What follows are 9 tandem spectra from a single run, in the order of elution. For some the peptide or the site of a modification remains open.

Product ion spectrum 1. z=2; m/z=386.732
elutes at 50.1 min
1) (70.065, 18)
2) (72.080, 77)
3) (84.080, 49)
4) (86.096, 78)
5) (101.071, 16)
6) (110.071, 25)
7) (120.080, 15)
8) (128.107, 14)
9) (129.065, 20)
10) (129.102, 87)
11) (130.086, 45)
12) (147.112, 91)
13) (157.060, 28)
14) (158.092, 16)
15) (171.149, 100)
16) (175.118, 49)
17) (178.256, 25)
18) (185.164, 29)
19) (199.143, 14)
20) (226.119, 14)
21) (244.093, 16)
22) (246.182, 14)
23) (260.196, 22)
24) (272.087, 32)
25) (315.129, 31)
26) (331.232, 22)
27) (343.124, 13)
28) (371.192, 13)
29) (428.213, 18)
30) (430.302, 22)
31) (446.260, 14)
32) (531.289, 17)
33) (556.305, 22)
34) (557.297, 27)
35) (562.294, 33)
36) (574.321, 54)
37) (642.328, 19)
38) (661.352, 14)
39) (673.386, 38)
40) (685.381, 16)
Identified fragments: 171.149 (a2) | 147.112 (y1) | 129.102 (y1-H2O) | 86.096 (imm L/I) | 72.080 (imm V) | 574.321 (y5) | 84.080 (imm K-NH3) | 130.086 (y1-NH3) | 673.386 (y6) | 315.129 (int QDA) | 557.297 (y5-NH3) | 260.196 (y2) | 331.232 (y3) | 556.305 (y5-H2O) | 428.213 (int QDAL) | 101.071 (imm Q) | 244.093 (int QD) | 199.143 (b2) | 446.260 (y4)
Peptide call: VVQDALK, probability 0.98
Calculated monoisotopic mass: 771.4491 Da
Bond coverage: 6 of 6
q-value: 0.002
Neutral mass: 771.449 Da

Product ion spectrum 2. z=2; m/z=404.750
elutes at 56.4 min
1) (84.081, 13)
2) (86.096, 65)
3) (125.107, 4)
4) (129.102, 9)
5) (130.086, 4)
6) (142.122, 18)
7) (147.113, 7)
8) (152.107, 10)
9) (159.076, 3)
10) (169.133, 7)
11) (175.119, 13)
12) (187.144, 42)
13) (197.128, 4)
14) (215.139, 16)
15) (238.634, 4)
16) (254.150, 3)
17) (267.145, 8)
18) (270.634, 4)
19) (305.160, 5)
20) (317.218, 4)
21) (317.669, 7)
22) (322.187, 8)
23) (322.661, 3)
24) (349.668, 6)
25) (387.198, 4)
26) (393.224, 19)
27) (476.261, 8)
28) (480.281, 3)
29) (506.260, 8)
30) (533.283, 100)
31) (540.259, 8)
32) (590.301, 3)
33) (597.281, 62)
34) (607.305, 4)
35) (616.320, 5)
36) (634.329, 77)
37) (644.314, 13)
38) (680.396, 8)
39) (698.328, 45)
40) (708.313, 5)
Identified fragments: 86.096 (imm L/I) | 84.081 (imm K-NH3) | 129.102 (y1-H2O) | 680.396 (y6) | 147.113 (y1) | 130.086 (y1-NH3) | 317.218 (y3) | 480.281 (y4)
Peptide call: KSLYGLK, probability 0.50; something else, probability 0.50
Neutral mass: 807.485 Da

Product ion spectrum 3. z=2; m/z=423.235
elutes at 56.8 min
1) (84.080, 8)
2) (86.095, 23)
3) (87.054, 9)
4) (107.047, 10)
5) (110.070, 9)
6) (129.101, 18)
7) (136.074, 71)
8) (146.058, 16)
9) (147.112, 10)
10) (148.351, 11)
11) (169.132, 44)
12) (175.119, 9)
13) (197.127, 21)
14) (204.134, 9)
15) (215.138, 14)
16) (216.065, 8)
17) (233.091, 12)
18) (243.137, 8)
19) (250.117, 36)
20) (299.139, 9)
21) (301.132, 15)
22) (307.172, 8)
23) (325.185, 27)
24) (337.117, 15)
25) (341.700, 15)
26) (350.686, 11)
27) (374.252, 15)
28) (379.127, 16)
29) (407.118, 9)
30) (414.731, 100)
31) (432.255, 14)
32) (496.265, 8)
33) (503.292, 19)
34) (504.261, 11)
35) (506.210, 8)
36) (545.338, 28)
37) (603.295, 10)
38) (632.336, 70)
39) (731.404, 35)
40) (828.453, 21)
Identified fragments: -
Peptide call: none found
Neutral mass: 844.455 Da

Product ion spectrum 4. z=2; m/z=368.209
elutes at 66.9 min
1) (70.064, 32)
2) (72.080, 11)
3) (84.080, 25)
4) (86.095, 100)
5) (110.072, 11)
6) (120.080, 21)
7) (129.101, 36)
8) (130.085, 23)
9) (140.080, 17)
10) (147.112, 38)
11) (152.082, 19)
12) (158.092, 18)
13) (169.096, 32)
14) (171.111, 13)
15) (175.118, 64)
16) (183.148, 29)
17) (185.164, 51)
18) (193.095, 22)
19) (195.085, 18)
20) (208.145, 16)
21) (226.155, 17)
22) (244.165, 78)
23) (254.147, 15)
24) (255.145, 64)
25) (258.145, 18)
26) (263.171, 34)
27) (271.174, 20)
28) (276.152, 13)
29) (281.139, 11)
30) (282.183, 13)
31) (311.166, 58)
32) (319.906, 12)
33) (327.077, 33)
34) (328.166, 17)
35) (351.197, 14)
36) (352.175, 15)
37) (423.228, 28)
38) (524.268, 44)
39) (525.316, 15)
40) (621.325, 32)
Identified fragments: -
Peptide call: unknown
Neutral mass: 734.403 Da

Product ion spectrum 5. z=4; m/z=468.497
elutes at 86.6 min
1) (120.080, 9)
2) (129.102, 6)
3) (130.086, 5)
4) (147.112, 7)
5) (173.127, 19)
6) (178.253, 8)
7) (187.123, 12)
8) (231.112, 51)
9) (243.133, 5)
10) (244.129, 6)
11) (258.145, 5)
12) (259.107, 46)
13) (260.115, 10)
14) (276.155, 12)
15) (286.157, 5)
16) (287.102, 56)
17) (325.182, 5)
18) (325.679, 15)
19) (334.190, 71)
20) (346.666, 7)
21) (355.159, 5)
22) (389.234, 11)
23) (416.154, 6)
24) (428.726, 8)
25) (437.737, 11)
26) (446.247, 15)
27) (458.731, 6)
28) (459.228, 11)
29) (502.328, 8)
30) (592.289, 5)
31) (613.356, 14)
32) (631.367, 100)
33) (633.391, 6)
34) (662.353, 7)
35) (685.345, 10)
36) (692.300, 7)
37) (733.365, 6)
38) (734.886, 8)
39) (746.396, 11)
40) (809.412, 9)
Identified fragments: -
Peptide call: unknown
Neutral mass: 1869.959 Da

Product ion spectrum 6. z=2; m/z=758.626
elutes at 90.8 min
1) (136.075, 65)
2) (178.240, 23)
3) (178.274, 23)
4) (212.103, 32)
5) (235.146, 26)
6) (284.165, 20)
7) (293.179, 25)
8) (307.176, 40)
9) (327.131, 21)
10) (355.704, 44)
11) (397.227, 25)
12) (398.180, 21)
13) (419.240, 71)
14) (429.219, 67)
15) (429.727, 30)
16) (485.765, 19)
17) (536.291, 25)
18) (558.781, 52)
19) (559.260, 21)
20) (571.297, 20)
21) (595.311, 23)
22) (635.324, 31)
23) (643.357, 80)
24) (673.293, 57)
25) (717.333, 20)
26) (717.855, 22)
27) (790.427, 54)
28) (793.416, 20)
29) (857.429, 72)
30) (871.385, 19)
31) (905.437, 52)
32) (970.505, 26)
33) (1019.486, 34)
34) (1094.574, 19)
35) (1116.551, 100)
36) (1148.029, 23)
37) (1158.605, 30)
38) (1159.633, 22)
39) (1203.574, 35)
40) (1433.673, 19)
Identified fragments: -
Peptide call: no peptide assigned
Neutral mass: 1515.237 Da

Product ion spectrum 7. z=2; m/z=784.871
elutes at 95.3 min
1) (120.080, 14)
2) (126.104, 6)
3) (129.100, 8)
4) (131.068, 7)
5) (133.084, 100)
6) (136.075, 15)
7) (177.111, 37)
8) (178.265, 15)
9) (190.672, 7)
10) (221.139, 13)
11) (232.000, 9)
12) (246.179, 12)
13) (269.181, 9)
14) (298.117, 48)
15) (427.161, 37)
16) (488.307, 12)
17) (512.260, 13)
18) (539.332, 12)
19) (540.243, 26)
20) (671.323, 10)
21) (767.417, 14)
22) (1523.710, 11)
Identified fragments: 540.243 (b4) | 120.080 (imm F) | 767.417 (y7)
Peptide call: RDMHDFFVGLM(ox)GK, probability 0.55; something else, probability 0.45
Neutral mass: 1567.727 Da

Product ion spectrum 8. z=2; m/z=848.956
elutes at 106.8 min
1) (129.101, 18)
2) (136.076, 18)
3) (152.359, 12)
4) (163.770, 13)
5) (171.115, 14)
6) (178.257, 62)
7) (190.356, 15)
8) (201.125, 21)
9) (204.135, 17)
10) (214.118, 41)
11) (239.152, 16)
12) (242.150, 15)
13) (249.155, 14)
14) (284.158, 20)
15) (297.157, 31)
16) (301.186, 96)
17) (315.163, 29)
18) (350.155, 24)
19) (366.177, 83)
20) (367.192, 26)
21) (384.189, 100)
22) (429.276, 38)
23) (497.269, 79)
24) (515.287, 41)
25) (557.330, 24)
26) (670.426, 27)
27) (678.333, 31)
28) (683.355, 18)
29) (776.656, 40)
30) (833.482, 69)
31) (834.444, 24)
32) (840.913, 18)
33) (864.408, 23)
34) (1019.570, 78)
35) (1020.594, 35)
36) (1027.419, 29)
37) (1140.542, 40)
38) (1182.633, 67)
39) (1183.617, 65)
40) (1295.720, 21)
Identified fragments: -
Peptide call: no confident match
Neutral mass: 1695.897 Da

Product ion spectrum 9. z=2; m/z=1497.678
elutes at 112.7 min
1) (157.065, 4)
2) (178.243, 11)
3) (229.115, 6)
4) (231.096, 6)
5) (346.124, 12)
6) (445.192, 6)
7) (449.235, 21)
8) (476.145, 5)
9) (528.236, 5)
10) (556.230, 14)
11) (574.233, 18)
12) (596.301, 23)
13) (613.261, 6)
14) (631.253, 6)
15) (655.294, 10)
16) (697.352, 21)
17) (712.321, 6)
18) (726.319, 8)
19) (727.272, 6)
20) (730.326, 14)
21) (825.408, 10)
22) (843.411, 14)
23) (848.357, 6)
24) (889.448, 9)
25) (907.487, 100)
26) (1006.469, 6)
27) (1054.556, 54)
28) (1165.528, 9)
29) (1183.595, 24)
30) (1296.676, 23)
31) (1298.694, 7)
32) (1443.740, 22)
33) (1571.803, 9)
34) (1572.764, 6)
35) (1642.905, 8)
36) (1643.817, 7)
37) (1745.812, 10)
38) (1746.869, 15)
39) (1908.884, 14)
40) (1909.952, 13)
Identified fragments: -
Peptide call: no reliable match
Neutral mass: 2993.341 Da

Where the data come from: Experimental condition: organism: Saccharomyces cerevisiae. Protease used: trypsin. Fragmented by HCD.